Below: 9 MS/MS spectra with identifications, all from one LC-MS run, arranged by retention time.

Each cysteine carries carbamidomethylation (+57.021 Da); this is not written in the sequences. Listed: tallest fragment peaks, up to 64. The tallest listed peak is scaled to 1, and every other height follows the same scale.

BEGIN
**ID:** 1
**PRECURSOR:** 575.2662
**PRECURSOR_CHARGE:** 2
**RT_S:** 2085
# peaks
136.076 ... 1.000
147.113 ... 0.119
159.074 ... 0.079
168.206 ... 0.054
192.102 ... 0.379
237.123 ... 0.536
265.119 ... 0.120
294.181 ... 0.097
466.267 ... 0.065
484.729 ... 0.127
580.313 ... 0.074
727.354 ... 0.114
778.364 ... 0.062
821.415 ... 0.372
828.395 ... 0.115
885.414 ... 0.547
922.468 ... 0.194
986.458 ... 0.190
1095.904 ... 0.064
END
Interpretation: YTGTM[Oxidation]NTAFK
Confidence: very strong
Taxon: Hypsibius exemplaris
Stretches of unproven order: T7-A8
Fragment ions: 136.076 imm. Y, 147.113 y1, 237.123 a2, 265.119 b2, 294.181 y2, 466.267 y4, 484.729 y9-H2O^2+, 580.313 y5, 727.354 y6, 821.415 y8-CH4SO, 828.395 y7, 885.414 y8, 922.468 y9-CH4SO, 986.458 y9

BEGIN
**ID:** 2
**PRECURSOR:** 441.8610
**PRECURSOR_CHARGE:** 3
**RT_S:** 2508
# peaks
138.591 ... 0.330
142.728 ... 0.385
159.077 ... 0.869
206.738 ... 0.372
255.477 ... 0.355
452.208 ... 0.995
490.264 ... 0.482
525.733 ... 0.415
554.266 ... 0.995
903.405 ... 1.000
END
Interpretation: TGDFPDHPM[Oxidation]YK
Confidence: strong
Taxon: Hypsibius exemplaris
Stretches of unproven order: T1-G2, P5-H7, P8-K11
Fragment ions: 159.077 b2, 452.208 y7^2+, 490.264 y4-CH4SO, 525.733 y8^2+, 554.266 y4, 903.405 y7

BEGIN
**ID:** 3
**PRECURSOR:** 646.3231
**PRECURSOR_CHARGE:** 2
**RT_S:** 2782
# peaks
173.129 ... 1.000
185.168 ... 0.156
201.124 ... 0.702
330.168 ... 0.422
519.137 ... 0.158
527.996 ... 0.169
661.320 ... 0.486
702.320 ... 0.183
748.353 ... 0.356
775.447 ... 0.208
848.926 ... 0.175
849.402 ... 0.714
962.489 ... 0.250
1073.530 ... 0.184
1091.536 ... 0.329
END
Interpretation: SLELTSGEEQAK
Confidence: strong
Taxon: Hypsibius exemplaris
Stretches of unproven order: S1-L2, G7-K12
Fragment ions: 173.129 a2, 201.124 b2, 330.168 b3, 661.320 y6, 748.353 y7, 849.402 y8, 962.489 y9, 1091.536 y10

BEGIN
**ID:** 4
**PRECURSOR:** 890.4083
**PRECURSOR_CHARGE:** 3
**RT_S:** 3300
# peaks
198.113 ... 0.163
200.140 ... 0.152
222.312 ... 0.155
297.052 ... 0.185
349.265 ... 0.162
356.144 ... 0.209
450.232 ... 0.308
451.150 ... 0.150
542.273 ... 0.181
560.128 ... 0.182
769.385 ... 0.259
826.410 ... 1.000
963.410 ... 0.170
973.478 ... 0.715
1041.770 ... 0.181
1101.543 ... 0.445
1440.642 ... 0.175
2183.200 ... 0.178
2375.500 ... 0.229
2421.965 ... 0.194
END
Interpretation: AKPEEPSENNAGESQQFGGYVTSSR
Confidence: strong
Taxon: Hypsibius exemplaris
Stretches of unproven order: A1-K2, P3-S14, G19-V21, T22-R25
Fragment ions: 200.140 b2, 450.232 y4, 542.273 y10-H2O^2+, 769.385 y7, 826.410 y8, 973.478 y9, 1101.543 y10, 1440.642 b14

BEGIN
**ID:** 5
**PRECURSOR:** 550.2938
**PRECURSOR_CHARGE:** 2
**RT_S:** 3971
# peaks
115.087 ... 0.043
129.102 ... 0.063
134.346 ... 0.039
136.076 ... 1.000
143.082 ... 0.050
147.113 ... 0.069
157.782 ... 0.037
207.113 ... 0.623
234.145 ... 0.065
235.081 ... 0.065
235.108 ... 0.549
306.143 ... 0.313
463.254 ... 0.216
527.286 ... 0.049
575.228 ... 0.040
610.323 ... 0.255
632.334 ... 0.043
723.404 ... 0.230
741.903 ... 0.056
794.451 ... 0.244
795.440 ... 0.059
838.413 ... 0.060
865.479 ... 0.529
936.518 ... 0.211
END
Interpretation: YAAALFSAASK
Confidence: very strong
Taxon: Hypsibius exemplaris
Stretches of unproven order: S7-A9
Fragment ions: 115.087 int AA-CO, 129.102 y1-H2O, 136.076 imm. Y, 143.082 int AA, 147.113 y1, 207.113 a2, 234.145 y2, 235.108 b2, 306.143 b3, 463.254 y5, 610.323 y6, 723.404 y7, 794.451 y8, 865.479 y9, 936.518 y10

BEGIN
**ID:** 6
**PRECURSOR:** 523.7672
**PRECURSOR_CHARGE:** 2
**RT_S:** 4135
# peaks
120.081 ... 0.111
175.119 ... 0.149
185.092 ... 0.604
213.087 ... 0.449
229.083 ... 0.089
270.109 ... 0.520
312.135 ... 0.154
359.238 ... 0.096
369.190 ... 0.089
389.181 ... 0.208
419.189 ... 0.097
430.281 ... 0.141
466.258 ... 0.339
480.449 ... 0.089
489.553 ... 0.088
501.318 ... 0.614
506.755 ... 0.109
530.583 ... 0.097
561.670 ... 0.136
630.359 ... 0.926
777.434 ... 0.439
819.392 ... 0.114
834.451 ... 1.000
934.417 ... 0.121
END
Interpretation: DPGFEAAALR
Confidence: very strong
Taxon: Hypsibius exemplaris
Stretches of unproven order: A8-L9
Fragment ions: 120.081 imm. F, 175.119 y1, 185.092 a2, 213.087 b2, 270.109 b3, 359.238 y3, 430.281 y4, 466.258 y9^2+, 501.318 y5, 630.359 y6, 777.434 y7, 834.451 y8

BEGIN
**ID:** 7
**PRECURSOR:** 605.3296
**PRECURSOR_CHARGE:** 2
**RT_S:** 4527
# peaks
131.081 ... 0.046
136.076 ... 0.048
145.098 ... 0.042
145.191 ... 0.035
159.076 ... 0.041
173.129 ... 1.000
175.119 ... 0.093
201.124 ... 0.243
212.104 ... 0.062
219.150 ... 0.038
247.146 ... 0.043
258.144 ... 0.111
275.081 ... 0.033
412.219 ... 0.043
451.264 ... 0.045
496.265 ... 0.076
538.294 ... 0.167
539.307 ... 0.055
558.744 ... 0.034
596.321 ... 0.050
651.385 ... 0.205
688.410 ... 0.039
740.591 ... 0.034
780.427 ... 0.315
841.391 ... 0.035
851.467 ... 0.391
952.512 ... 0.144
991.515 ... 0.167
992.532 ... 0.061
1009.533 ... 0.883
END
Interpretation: SLGTAEISYLR
Confidence: very strong
Taxon: Hypsibius exemplaris
Stretches of unproven order: S1-L2, Y9-L10
Fragment ions: 131.081 int GT-CO, 136.076 imm. Y, 159.076 int GT, 173.129 a2, 175.119 y1, 201.124 b2, 258.144 b3, 412.219 b5-H2O, 451.264 y3, 496.265 y9-H2O^2+, 538.294 y4, 596.321 precursor-H2O^2+, 651.385 y5, 780.427 y6, 851.467 y7, 952.512 y8, 991.515 y9-H2O, 1009.533 y9

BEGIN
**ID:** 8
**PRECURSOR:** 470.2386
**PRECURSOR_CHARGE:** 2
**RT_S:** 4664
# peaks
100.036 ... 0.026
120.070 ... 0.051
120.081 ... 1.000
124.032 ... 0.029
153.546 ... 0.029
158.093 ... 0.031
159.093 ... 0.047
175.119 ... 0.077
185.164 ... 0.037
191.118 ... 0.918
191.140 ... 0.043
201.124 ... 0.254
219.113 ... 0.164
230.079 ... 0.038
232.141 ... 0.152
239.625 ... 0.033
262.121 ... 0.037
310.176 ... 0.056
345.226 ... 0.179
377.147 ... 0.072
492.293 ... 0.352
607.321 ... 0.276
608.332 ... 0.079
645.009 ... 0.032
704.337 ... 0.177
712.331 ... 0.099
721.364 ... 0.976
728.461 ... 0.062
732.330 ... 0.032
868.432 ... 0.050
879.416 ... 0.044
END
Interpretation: AFNDFLGR
Confidence: very strong
Taxon: Hypsibius exemplaris
Stretches of unproven order: none
Fragment ions: 120.081 imm. F, 158.093 y1-NH3, 175.119 y1, 191.118 a2, 219.113 b2, 230.079 int ND, 232.141 y2, 262.121 int FN, 345.226 y3, 377.147 int FND, 492.293 y4, 607.321 y5, 704.337 y6-NH3, 721.364 y6, 868.432 y7

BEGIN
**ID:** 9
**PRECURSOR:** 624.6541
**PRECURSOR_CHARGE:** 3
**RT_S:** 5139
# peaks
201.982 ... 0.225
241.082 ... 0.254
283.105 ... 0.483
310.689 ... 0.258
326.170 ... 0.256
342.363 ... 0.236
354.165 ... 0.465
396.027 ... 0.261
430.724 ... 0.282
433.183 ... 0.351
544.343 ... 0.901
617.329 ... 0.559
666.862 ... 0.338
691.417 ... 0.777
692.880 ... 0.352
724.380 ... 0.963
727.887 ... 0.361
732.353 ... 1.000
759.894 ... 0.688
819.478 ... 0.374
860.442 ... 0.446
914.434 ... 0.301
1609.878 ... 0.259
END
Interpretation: [Gln->pyro-Glu]-QELADVM[Oxidation]LIKPETSGNK
Confidence: strong
Taxon: Hypsibius exemplaris
Stretches of unproven order: Q1-E2, M7-I9, P11-K17
Fragment ions: 241.082 b2, 326.170 a3, 354.165 b3, 430.724 y8^2+, 617.329 y11^2+, 666.862 y12^2+, 724.380 y13^2+, 732.353 y7, 759.894 y14^2+, 860.442 y8

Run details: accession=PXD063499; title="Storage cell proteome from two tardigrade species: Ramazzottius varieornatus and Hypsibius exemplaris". Species listed for the study: Ramazzottius varieornatus and Hypsibius exemplaris. Sample conditions: material: storage cells; treatment: starved 48 h. Proteins were cut into peptides with trypsin. Tandem mass spectra were obtained on Orbitrap Exploris 480 by means of HCD fragmentation.